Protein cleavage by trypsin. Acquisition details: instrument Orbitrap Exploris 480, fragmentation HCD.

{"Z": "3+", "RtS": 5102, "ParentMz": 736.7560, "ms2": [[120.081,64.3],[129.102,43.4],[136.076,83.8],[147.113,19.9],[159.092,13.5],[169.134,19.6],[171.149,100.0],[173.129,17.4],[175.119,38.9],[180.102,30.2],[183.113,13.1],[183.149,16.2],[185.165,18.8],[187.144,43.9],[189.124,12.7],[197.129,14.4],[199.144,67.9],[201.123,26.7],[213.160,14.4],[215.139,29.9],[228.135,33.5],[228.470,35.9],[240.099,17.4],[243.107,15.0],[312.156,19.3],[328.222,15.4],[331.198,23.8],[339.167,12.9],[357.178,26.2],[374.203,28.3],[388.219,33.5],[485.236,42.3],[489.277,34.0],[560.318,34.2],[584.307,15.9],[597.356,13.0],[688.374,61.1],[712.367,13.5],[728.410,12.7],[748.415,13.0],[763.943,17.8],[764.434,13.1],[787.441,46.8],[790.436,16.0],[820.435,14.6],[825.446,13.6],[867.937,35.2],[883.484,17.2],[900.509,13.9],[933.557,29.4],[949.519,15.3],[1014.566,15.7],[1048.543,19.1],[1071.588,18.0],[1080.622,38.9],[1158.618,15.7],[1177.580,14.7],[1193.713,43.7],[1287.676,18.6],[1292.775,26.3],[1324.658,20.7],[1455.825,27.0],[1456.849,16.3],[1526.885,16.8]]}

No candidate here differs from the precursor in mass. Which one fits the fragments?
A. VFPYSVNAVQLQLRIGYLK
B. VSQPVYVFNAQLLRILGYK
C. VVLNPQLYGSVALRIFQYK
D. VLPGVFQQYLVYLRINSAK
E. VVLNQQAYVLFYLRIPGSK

Best fit: E
Matched ions (b and y): 1 for A, 1 for B, 3 for C, 2 for D and 11 for E.

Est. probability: 0.99
Fragment annotation: y(1)+ (147.113), y(4)+ (388.219), y(8)+ (933.557), y(9)+ (1080.622), y(10)+ (1193.713), y(10)++ (597.356), y(11)+ (1292.775), y(12)+ (1455.825), y(13)+ (1526.885), y(13)++ (763.943), b(2)+ (199.144), y(1)-H2O+ (129.102), y(15)-NH3++ (883.484), a(2)+ (171.149), imm F (120.081), imm Y (136.076)